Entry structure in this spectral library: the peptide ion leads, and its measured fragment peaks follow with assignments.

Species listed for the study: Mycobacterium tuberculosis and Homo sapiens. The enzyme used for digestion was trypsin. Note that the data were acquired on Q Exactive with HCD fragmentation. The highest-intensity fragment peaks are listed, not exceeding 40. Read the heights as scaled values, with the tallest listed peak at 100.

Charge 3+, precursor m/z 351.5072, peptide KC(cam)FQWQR
101.071 11 (immonium Q)
103.054 4
112.087 10 (immonium R-17)
116.071 12
120.081 100 (immonium F)
125.643 4
129.065 5
129.102 50
130.065 39
132.081 21
133.043 11 (immonium C(cam))
154.061 13
157.108 4 (y1-18)
158.092 9 (y1-17)
159.091 73 (immonium W)
165.101 8
170.060 27
175.118 57 (y1)
187.086 10
195.112 5
252.097 5
263.084 9
268.139 10
269.123 8
270.123 20
271.122 13 (b2-18)
272.105 10 (b2-17)
280.111 35 (internal C(cam)F-28)
286.150 45 (y2-17)
289.133 21 (b2)
298.118 4
303.177 61 (y2)
308.105 9 (internal C(cam)F)
327.180 10
344.648 4
453.227 10
455.202 4
489.257 34 (y3)
502.580 7
600.288 19 (y4-17)
Match probability: 0.95

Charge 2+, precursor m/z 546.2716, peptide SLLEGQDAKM
101.071 5 (immonium Q)
102.055 6 (immonium E)
110.071 7
115.086 4
120.081 8
129.102 47
130.086 4
136.075 12
143.117 11
147.112 6
169.133 4
171.112 6
173.128 100 (a2)
175.118 8
186.086 5 (internal GQ)
199.180 5
200.139 10 (internal AK)
201.123 38 (b2)
213.123 4
215.115 7
215.138 12 (internal LE-28)
243.132 10 (internal LE)
278.152 13 (y2)
297.119 7
301.113 8 (internal GQD)
314.160 4
332.170 5
349.189 10 (y3)
372.150 6 (internal GQDA)
412.145 7
429.224 7
462.267 4
464.217 7 (y4)
533.303 11
632.370 5
649.295 14 (y6)
760.320 5 (y7-18)
778.336 11 (y7)
792.401 6
891.421 11 (y8)
Match probability: 0.99

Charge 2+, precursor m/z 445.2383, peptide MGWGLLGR
104.053 37 (immonium M)
116.053 5
116.071 3
120.080 18
123.080 4
125.636 8
129.102 6
130.065 11
132.081 19
158.092 5 (y1-17)
159.091 100 (immonium W)
161.074 5 (a2)
167.055 20
170.060 19
171.112 4 (internal GL)
173.128 4
175.118 28 (y1)
183.619 4
187.086 4
189.068 7 (b2)
201.122 5
215.113 7 (y2-17)
216.113 7 (internal GW-28)
232.138 11 (y2)
244.107 16 (internal GW)
301.128 13 (internal GWG)
328.197 11 (y3-17)
342.695 14 (y6-17^2)
345.222 19 (y3)
359.027 40
360.026 5
384.190 6
458.306 17 (y4)
502.550 6
515.258 5
515.329 94 (y5)
681.360 4
701.408 30 (y6)
758.429 60 (y7)
759.423 6
Match probability: 0.99